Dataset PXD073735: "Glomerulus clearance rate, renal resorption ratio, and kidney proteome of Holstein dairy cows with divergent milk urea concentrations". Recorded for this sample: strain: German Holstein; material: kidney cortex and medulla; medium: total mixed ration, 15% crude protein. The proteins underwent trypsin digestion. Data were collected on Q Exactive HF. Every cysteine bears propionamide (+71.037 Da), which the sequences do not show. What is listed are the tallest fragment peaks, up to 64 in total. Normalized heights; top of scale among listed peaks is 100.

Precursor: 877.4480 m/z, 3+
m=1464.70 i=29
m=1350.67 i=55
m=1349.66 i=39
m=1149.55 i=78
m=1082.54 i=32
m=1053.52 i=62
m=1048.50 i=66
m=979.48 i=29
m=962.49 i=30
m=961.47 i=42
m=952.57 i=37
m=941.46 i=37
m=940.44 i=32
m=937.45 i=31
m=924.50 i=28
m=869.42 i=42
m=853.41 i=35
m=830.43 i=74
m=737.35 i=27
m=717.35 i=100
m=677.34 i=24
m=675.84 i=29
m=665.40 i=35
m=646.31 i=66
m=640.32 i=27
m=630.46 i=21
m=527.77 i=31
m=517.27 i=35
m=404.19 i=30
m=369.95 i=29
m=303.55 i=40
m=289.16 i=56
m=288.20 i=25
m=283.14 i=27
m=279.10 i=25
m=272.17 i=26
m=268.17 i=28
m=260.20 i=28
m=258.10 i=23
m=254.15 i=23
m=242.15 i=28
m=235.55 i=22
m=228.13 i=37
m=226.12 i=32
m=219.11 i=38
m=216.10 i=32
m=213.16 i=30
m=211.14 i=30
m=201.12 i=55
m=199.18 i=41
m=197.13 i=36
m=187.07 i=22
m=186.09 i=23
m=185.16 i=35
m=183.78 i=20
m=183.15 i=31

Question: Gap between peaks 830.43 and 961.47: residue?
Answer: The gap comes to 131.04. The residue that fits is methionine (M), residue mass 131.04.

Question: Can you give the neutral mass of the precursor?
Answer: It comes to 2629.322 Da, via (m/z − 1.00728) × 3.

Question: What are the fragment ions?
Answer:
289.16,y3+
404.19,y4+
517.27,y5+
646.31,y6+
717.35,y7+
830.43,y8+
961.47,y9+
1048.50,y10+
1149.55,y11+
1349.66,y13+
1464.70,y14+
228.13,b3+
924.50,b10+
1053.52,b11+
1350.67,b14-H2O+
675.84,b14-H2O++
187.07,internal-DA
201.12,internal-SL

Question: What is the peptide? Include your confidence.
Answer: GGLRPGSLDAEIDSLTSMLAELDGGR
How sure: strong, 90%

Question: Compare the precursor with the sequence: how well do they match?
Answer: The theoretical value, m/z 877.4412, yields a relative error of +7.8 ppm.

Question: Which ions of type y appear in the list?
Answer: y3, y4, y5, y6, y7, y8, y9, y10, y11, y13 and y14.